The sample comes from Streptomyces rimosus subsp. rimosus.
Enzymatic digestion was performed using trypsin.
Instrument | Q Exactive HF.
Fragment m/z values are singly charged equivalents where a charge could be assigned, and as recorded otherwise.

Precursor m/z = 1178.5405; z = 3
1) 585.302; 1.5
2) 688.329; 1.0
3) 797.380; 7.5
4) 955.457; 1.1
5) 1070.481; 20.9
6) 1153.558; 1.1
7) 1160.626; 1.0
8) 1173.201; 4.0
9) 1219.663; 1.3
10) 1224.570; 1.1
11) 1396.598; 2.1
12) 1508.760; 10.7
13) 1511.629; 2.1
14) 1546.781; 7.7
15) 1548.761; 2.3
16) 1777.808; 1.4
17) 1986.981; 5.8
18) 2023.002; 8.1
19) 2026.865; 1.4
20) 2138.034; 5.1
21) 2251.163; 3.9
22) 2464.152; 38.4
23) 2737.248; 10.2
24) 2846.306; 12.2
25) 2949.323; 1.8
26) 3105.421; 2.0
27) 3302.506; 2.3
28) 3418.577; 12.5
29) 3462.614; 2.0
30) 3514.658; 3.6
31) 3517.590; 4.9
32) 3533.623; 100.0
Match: DLAERPDGTDPNDDLTGGADAAGRPRPDQQAEAAA
Confidence: 0.90
Competing matches: nothing close
Formula: C142H225N47O59
Calculated mass: 3532.6051 Da
Error: -1.5 ppm
Explained intensity: 86%
Backbone bonds with an ion: 12 of 34
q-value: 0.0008
Organism: Streptomyces rimosus
Residues the ladder does not order: L2-E4, P6-D7, G8-T9, P11-D13, L15-D20, A21-R24, P25-D28, Q29-E32
Peak annotations:
3533.62 p
2464.15 y25
1070.48 b10
3418.58 y34
2846.31 b28
1508.76 y15
2737.25 y28
2023.00 y21
797.38 b7
2138.03 y22
3302.51 b32
1396.60 b13
1511.63 b14
3105.42 y31
2949.32 y30
585.30 b5
1153.56 y11
955.46 b9
688.33 y7